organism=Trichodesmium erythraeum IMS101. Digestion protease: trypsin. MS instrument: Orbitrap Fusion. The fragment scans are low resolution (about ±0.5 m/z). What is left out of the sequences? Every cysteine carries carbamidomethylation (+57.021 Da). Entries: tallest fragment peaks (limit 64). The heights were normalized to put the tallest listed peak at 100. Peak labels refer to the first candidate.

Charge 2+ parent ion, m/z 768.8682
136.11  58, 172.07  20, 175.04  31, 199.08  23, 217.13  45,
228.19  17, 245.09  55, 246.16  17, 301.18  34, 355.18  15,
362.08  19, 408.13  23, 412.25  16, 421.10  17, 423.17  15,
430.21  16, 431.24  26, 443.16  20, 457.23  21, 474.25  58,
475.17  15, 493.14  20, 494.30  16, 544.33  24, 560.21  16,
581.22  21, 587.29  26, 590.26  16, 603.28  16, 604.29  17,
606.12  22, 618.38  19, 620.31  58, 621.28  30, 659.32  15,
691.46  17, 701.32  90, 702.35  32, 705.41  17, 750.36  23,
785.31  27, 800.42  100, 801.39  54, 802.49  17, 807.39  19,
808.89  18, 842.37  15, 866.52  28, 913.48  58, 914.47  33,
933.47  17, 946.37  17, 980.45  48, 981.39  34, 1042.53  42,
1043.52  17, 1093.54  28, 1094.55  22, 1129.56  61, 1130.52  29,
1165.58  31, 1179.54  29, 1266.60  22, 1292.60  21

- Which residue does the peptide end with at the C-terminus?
  The residue is arginine (R).

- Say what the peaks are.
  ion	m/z
y1	175.04
y4	474.25
y5	587.29
y6	701.32
y7	800.42
y8	913.48
y9	1042.53
y10	1129.56
y11	1292.60
b2	245.09
b3	408.13
b5-H2O	606.12
a2	217.13
y4-NH3 or y8++	457.23
imm(Y)	136.11
y4 iso1	475.17
y6 iso1	702.35
y7 iso1	801.39
y8 iso1	914.47
y9 iso1	1043.52
y10 iso1	1130.52

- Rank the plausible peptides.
  DEYSELVNIANNR
Chance of being right: 0.99
Alternative assignments: n/a

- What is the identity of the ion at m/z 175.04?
  m/z 175.04 represents y1, namely the last residue (R), charge 1+.

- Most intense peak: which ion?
  That's y7 at m/z 800.42, in other words the last 7 residues (VNIANNR), charge 1+.

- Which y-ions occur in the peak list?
  y1, y4, y5, y6, y7, y8, y9, y10 and y11.